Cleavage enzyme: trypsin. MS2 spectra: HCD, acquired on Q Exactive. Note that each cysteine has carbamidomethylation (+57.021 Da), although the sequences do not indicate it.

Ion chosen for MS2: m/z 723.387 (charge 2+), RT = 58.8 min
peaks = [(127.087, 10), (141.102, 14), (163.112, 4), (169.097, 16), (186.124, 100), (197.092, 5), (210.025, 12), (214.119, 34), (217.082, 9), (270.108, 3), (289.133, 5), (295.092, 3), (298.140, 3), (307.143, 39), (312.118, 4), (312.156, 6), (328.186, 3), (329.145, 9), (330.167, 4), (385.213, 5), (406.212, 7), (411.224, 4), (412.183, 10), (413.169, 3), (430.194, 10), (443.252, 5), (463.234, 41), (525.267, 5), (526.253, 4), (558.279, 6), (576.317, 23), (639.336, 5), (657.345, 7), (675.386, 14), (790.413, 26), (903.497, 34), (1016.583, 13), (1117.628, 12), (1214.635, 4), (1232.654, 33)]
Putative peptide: NVDTLLDVIGVCK [99%]
Molecular formula: C62H108N16O21S
Observed mass: 1444.759 Da
Assignments:
307.14,y2+
406.21,y3+
463.23,y4+
576.32,y5+
675.39,y6+
790.41,y7+
903.50,y8+
1016.58,y9+
1117.63,y10+
1232.65,y11+
214.12,b2+
329.15,b3+
430.19,b4+
289.13,y2-H2O+
443.25,y8-H2O++
1214.64,y11-H2O+
197.09,b2-NH3+
312.12,b3-NH3+
412.18,b4-H2O+
413.17,b4-NH3+
525.27,b5-H2O+
526.25,b5-NH3+
639.34,b6-NH3+
186.12,a2+
217.08,int(DT)
312.16,int(DTL-H2O)
328.19,int(LDV)
330.17,int(DTL)